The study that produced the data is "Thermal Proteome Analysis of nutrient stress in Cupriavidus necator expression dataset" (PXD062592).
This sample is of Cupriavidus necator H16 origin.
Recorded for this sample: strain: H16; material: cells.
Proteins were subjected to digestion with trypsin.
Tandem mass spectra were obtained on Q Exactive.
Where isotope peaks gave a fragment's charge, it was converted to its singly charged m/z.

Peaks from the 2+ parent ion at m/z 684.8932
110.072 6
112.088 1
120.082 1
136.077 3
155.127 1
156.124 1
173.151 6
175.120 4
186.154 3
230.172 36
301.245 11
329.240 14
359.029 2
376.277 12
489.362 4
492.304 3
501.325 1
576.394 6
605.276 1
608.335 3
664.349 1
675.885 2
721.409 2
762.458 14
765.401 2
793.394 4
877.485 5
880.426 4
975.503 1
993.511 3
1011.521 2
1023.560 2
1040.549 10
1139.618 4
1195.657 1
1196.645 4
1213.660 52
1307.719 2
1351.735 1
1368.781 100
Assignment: [+229.1629]-VYDGESLK[+229.1629]
Confidence: 99%
Mods: a TMT 6/10/11-plex tag on the N-terminus and a TMT 6/10/11-plex tag on K8 | Calculated mass: 1367.7702 Da | Protein match: Serine protein kinase (prkA, Q0K3C7) | Protein positions: 383-390 | Measured neutral mass: 1367.772 Da
Matched peaks: 136.077 = imm Y; 230.172 = tag ion; 301.245 = a1; 329.240 = b1; 376.277 = y1; 489.362 = y2; 492.304 = b2; 576.394 = y3; 664.349 = b4; 675.885 = precursor-H2O²⁺; 762.458 = y5; 765.401 = a5; 793.394 = b5; 877.485 = y6; 880.426 = b6; 975.503 = b7-H2O; 993.511 = b7; 1040.549 = y7; 1368.781 = precursor